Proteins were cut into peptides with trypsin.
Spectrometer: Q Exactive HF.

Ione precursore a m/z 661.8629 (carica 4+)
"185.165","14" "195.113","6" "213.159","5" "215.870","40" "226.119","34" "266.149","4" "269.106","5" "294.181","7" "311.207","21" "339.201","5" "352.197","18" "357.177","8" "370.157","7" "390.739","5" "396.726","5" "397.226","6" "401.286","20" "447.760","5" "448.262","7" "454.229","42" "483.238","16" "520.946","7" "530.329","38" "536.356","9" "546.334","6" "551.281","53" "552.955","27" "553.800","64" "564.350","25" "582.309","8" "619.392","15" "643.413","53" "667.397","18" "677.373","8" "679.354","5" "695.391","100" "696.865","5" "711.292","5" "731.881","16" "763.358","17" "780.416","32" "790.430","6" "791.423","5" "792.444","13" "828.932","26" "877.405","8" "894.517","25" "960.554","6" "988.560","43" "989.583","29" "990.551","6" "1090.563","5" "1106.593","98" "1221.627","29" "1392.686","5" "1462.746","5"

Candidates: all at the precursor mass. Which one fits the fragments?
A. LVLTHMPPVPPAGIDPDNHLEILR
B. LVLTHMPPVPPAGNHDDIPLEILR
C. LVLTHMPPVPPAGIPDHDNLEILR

A; LVLTHMPPVPPAGIDPDNHLEILR.

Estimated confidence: 99%
Peak annotations:
185.165	a2
195.113	internal PP
213.159	b2
226.119	internal PAG
266.149	internal PPA
269.106	internal HM
294.181	internal PPV
339.201	internal PAGI
352.197	internal LTH
357.177	internal AGID
370.157	internal THM
390.739	y6^2+
396.726	b7^2+
401.286	y3
447.760	y7^2+
454.229	internal PAGID
483.238	internal LTHM
530.329	y4
536.356	a5
546.334	b5-18
551.281	internal PPAGID
552.955	y15^3+
553.800	y9^2+
564.350	b5
643.413	y5
667.397	a6
677.373	b6-18
695.391	b6
731.881	y13^2+
780.416	y14^2+
792.444	b7
828.932	y15^2+
894.517	y7
988.560	b9
1106.593	y9
1221.627	y10
1462.746	y13